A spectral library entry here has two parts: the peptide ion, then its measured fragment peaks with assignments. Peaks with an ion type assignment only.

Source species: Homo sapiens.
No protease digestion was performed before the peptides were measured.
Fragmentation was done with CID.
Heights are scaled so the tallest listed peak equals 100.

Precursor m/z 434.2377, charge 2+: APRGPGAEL
-----
132.102: 2% = y1
243.134: 14% = y2-H2O
261.144: 2% = y2
304.169: 7% = b7++
325.198: 3% = b3
359.685: 11% = b8-H2O++
368.690: 100% = b8++
389.713: 4% = y8-H2O++
398.718: 7% = y8++
536.294: 6% = b6
543.279: 2% = y6
607.331: 27% = b7
699.378: 3% = y7
736.374: 25% = b8
-----
Chance of being right: 99%

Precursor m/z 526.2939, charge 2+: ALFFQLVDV
-----
233.113: 44% = y2
332.181: 10% = y3
445.266: 23% = y4
607.323: 33% = b5
720.405: 24% = b6
819.477: 100% = b7
934.505: 20% = b8
-----
Chance of being right: 99%

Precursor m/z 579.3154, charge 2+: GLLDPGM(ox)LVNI
-----
229.118: 5% = y2-NH3
246.144: 20% = y2
284.197: 4% = b3
345.211: 2% = y3
399.223: 65% = b4
458.296: 6% = y4
628.310: 1% = int(PGM(ox)LVN)
700.333: 8% = b7
759.406: 100% = y7
813.413: 4% = b8
874.433: 17% = y8
912.485: 57% = b9
1026.526: 6% = b10
-----
Chance of being right: 98%

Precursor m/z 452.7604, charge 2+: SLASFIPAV
-----
169.097: 5% = int(PA)
173.129: 2% = a2
201.123: 4% = b2
286.176: 100% = y3
359.192: 2% = b4
399.260: 42% = y4
488.250: 13% = b5-H2O
506.261: 28% = b5
546.328: 2% = y5
601.334: 20% = b6-H2O
619.345: 88% = b6
704.397: 8% = y7
716.401: 1% = b7
769.425: 2% = b8-H2O
787.435: 18% = b8
-----
Chance of being right: 99%